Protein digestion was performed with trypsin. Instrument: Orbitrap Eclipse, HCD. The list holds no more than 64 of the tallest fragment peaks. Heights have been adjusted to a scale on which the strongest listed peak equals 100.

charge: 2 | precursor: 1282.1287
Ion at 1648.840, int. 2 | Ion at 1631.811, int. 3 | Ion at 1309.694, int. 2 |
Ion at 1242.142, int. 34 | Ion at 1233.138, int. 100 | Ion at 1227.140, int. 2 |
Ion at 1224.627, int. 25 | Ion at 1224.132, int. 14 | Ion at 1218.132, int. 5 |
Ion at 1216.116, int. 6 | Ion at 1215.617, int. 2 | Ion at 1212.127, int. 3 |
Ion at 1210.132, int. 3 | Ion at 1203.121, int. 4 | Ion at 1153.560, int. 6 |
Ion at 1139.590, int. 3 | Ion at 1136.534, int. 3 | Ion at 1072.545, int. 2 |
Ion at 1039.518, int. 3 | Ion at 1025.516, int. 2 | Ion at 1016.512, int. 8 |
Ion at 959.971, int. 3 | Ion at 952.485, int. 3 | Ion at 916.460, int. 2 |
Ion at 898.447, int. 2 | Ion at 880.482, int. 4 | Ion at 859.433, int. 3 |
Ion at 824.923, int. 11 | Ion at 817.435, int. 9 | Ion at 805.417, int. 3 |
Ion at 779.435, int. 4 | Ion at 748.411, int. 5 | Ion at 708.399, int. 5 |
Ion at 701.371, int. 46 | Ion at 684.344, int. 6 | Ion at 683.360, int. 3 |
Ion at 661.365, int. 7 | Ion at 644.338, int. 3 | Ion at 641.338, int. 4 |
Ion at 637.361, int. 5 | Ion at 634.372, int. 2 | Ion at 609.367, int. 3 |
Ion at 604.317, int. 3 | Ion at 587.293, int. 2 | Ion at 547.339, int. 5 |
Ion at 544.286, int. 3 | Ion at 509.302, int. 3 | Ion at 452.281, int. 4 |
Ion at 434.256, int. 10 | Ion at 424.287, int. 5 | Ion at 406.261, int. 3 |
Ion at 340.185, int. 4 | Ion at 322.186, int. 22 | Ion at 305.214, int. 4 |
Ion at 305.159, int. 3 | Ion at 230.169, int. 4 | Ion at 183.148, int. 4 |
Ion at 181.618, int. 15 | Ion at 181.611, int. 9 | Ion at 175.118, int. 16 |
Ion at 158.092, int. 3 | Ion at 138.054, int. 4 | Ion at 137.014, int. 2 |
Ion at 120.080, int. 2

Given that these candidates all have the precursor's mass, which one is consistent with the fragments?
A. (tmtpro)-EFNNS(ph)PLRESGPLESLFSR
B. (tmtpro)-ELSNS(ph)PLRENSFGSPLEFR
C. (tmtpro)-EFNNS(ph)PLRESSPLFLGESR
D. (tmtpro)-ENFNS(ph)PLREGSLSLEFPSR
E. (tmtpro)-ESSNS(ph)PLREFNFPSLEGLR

Answer B: (tmtpro)-ELSNS(ph)PLRENSFGSPLEFR. How many b and y ions does each candidate match? 2 for A, 13 for B, 2 for C, 3 for D and 2 for E.

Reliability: 99%
Peak labels:
120.080	imm(F)
158.092	y1-NH3
175.118	y1
305.159	y2-NH3
305.214	whole tag
322.186	y2
340.185	int PLE
406.261	a1
434.256	b1
547.339	b2
634.372	b3
644.338	y5-NH3
661.365	y5
748.411	b4
805.417	y7
817.435	b5-H3PO4
824.923	y14++
916.460	y16-H3PO4++
952.485	y8
959.971	y17-H3PO4++
1016.512	y18-H3PO4++
1039.518	y9
1072.545	b17-H3PO4++
1136.534	y10-NH3
1153.560	y10
1233.138	parent-H3PO4++
1631.811	y14-NH3
1648.840	y14